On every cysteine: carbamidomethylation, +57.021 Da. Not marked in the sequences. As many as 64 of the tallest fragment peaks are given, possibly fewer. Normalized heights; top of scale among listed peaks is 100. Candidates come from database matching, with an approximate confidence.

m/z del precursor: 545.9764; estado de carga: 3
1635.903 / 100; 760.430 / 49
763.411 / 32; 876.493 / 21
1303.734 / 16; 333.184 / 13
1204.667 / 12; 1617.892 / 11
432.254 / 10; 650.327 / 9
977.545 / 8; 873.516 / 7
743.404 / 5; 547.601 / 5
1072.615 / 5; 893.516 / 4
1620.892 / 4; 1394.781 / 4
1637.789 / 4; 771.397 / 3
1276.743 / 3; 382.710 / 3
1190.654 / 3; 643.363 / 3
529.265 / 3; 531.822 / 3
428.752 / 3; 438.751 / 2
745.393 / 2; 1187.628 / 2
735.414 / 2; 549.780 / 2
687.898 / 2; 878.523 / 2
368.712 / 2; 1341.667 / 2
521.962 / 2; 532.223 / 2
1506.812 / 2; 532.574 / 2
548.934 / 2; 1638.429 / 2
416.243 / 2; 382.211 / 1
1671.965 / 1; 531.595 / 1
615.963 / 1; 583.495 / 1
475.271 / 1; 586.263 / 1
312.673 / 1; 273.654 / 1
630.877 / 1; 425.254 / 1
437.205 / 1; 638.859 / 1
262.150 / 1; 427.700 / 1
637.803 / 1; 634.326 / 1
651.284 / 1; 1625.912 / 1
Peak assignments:
262.150 y2
273.654 y5^2+
333.184 y3
382.211 b7^2+
428.752 y7-17^2+
432.254 y4
438.751 b8^2+
529.265 y5-17
643.363 b11-18^2+
650.327 b6
687.898 b12^2+
735.414 a7
743.404 y6-17
745.393 b7-18
760.430 y6
763.411 b7
873.516 y7
876.493 b8
1072.615 b9-18
1187.628 b10-17
1204.667 b10
1303.734 b11
1394.781 y12
Top candidate: LQHAAELIK[hydroxyisobutyryl]NVASR [probable, 90%]
PTMs: hydroxyisobutyrylation on K9 | Calculated mass: 1634.9104 Da | Precursor mass error: -1.9 ppm | Backbone bonds with an ion: 8 of 13

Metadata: Origin (species): Mus musculus. Sample conditions: material: kidney. The proteins had been digested by trypsin. Data were collected on timsTOF Pro. Fragments with a clear isotope pattern were recalculated as singly charged ions.